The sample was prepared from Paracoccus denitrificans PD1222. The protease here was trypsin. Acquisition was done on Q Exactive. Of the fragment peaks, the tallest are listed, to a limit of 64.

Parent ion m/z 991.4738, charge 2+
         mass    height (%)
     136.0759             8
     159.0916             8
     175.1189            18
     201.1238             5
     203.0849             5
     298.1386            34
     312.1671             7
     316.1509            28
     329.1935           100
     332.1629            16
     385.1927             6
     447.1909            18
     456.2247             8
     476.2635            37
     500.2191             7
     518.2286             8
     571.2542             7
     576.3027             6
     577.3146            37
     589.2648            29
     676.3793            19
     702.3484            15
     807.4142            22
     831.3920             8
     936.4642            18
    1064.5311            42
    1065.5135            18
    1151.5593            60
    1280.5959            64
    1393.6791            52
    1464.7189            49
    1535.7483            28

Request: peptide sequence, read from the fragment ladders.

The precursor ion at m/z 991.4738 carries charge 2+, so its neutral mass is 1980.933 Da.

y ions, from the C-terminus, starting at water plus a proton (19.018):
y1 175.1189: +156.1011 = R
y3 329.1935: +154.0746 = a gap that may be G + P (this step gives no order)
y4 476.2635: +147.0700 = F
y5 577.3146: +101.0511 = T
y6 676.3793: +99.0647 = V
y7 807.4142: +131.0349 = M
y8 936.4642: +129.0500 = E
y(n) 1064.5311: +128.0669 = a gap that may be Q, or A + G (this step gives no order)
y(n) 1151.5593: +87.0282 = S
y(n) 1280.5959: +129.0366 = E
y(n) 1393.6791: +113.0832 = L/I
y(n) 1464.7189: +71.0398 = A
y(n) 1535.7483: +71.0294 = A
Remainder from the last y ion to MH+: 446.19 = a gap, left open

Reading from the N-terminal end, the b series starts at a proton (1.007):
b(n) 316.1509: +315.1436 = a gap, left open
b(n) 447.1909: +131.0400 = M
b(n) 518.2286: +71.0377 = A
b(n) 589.2648: +71.0362 = A
b(n) 702.3484: +113.0836 = L/I
b(n) 831.3920: +129.0436 = E

Result: {315.1436}MAALES{128.0669}EMVTF{154.0746}R, incomplete where a mass is shown. L stands for leucine or isoleucine, which have the same mass.

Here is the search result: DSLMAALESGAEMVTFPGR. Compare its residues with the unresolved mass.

Gap 315.1436 -> DSL (315.143)
Gap 128.0669 -> GA (128.059)
Gap 154.0746 -> PG (154.074)
Peptide mass: 1980.928 Da (calculated).

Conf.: 99%
What each peak is: 175.1189 = y(1), 201.1238 = int SL, 203.0849 = int MA, 298.1386 = b(3)-H2O, 312.1671 = y(3)-NH3, 316.1509 = b(3), 329.1935 = y(3), 332.1629 = int SLM, 447.1909 = b(4), 476.2635 = y(4), 500.2191 = b(5)-H2O, 518.2286 = b(5), 571.2542 = b(6)-H2O, 577.3146 = y(5), 589.2648 = b(6), 676.3793 = y(6), 702.3484 = b(7), 807.4142 = y(7), 831.3920 = b(8), 936.4642 = y(8), 1064.5311 = y(10), 1151.5593 = y(11), 1280.5959 = y(12), 1393.6791 = y(13), 1464.7189 = y(14), 1535.7483 = y(15)